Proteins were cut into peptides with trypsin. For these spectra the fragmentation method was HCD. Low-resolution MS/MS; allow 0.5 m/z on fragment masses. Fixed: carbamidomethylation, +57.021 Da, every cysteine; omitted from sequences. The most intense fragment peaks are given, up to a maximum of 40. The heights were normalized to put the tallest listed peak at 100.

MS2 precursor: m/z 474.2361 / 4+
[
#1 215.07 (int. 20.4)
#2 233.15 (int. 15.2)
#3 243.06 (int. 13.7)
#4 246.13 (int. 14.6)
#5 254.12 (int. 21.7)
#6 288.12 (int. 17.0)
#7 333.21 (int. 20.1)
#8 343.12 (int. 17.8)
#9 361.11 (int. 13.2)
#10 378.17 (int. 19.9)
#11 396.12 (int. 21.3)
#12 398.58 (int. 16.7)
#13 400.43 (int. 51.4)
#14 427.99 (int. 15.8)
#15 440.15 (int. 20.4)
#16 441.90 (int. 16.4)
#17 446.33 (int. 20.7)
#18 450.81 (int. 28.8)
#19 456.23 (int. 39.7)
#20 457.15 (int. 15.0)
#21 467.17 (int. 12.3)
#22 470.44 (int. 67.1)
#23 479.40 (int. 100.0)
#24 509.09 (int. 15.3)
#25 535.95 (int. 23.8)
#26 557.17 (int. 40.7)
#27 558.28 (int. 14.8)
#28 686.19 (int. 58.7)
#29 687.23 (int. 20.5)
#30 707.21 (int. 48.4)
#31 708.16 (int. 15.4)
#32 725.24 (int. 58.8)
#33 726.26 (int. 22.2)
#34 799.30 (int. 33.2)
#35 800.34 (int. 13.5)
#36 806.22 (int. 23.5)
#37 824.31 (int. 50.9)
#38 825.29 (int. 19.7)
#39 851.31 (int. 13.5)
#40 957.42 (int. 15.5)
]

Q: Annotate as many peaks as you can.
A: 333.21: y3 +GEK; 557.17: y5 +SH; 686.19: y6 +E; 799.30: y7 +L; 400.43: y7++; 450.81: y8++ +T; 957.42: y9 +G; 479.40: y9++; 535.95: y10++ +I; 396.12: b3 +EEH; 509.09: b4 +L; 725.24: b6 +TD; 824.31: b7 +V; 378.17: b3-H2O; 707.21: b6-H2O; 806.22: b7-H2O; 558.28: y5 M+1; 687.23: y6 M+1; 708.16: b6-H2O M+1; 726.26: b6 M+1; 800.34: y7 M+1; 825.29: b7 M+1

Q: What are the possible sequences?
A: EEHLTDVIGTLESHGEK
Probability correct: 0.99
Competing matches: none

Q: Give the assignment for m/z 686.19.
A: m/z 686.19 is labelled y6, which refers to the last 6 residues (ESHGEK), charge 1+.

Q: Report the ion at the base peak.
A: m/z 479.40 is labelled y9++, which refers to the last 9 residues (GTLESHGEK), charge 2+.

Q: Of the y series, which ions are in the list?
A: y3, y5, y6, y7, y8, y9 and y10.

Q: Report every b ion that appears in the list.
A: b3, b4, b6 and b7.